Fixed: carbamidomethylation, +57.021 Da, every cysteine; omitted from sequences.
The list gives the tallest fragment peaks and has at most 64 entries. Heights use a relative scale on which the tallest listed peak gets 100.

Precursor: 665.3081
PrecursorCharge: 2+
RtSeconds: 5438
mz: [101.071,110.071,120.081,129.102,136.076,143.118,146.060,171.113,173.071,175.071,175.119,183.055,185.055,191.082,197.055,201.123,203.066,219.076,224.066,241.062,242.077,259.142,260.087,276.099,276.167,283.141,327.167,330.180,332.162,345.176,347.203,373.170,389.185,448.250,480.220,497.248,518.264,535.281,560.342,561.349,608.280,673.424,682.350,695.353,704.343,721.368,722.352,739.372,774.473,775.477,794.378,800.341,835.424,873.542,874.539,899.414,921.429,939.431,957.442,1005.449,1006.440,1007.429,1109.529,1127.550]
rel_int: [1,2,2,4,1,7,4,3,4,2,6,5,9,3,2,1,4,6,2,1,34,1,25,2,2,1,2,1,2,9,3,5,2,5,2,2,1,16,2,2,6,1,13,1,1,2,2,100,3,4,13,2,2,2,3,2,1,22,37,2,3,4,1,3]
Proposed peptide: DSGLW(+31.99)GFSTATR - probable
PTMs: dioxidation on W5 | Monoisotopic mass: 1328.5997 Da | Mass error: +1.5 ppm | Bonds covered: 10 of 11 | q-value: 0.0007 | Source protein: Cytochrome b-c1 complex subunit 1, mitochondrial (COR1, P07256) | Residues: 324-335 | Species: Saccharomyces cerevisiae | Observed mass: 1328.602 Da | Residues whose order the peaks leave open: D1-S2
Fragment matches: 175.119 [y1]; 276.167 [y2]; 347.203 [y3]; 448.250 [y4]; 535.281 [y5]; 682.350 [y6]; 739.372 [y7]; 957.442 [y8]; 1127.550 [y10]; 203.066 [b2]; 260.087 [b3]; 373.170 [b4]; 259.142 [y2-NH3]; 330.180 [y3-NH3]; 518.264 [y5-NH3]; 721.368 [y7-H2O]; 722.352 [y7-NH3]; 939.431 [y8-H2O]; 1109.529 [y10-H2O]; 185.055 [b2-H2O]; 242.077 [b3-H2O]; 175.071 [a2]; 345.176 [a4]; 143.118 [int GL-CO]; 171.113 [int GL]; 276.099 [int W(+31.99)G]; 332.162 [int LW(+31.99)]; 389.185 [int GLW(+31.99)]; 120.081 [imm. F]

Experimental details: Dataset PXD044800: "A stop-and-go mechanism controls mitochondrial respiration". The analysed material came from Saccharomyces cerevisiae. Sample details: material: mitochondria. Digestion protease: trypsin. Instrument used: Orbitrap Exploris 480.